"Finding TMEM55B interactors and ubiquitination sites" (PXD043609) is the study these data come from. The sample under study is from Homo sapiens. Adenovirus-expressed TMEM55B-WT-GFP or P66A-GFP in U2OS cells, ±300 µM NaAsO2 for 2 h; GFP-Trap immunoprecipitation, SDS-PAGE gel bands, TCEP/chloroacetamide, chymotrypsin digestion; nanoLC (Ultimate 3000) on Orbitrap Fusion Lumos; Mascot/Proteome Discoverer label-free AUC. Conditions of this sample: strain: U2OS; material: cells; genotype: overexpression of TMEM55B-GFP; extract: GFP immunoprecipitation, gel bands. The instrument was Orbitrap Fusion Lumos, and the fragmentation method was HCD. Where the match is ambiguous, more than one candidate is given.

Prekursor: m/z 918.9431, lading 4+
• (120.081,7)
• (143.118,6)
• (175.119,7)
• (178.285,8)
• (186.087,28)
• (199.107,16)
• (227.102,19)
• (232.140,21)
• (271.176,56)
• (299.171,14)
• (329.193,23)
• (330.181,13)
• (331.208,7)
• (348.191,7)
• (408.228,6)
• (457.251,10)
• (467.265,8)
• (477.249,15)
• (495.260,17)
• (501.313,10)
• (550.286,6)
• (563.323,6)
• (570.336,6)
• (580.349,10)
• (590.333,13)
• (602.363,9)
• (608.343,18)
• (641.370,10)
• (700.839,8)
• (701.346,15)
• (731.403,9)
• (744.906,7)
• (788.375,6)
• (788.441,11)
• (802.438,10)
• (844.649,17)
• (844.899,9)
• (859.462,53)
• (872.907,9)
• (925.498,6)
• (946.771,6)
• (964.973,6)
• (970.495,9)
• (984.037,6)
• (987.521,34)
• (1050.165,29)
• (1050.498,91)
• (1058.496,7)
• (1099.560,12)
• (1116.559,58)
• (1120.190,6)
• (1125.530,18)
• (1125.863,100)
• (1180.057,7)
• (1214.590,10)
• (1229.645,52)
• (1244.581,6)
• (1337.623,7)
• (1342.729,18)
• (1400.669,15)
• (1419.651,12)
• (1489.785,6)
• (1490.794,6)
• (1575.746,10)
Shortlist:
1) AGGLPEPTLYWEKDGMALDEVWDSSHFALQPGR | secure, 99%
PTMs: none
Formula: C166H242N42O51S
Theoretical neutral mass: 3671.7355 Da
Error: +2.1 ppm
Matched intensity: 40%
Cleavages seen: 18 of 32
From protein: Obscurin-like protein 1 (OBSL1, O75147)
Species: Homo sapiens
Observed mass: 3671.743 Da
Labelled peaks:
120.081: Imm-F
175.119: y1
186.087: b3
232.140: y2
271.176: a4
299.171: b4
329.193: y3
457.251: y4
550.286: y10++
570.336: y5
641.370: y6
700.839: y12++
701.346: int PEPTLY
788.441: y7
925.498: y8
1050.165: y27+++
1050.498: y27+++ isotope
1058.496: y19++
1099.560: y10
1125.530: y29+++
1180.057: y21++
1214.590: y11
1244.581: y22++
1337.623: y23++
1400.669: y12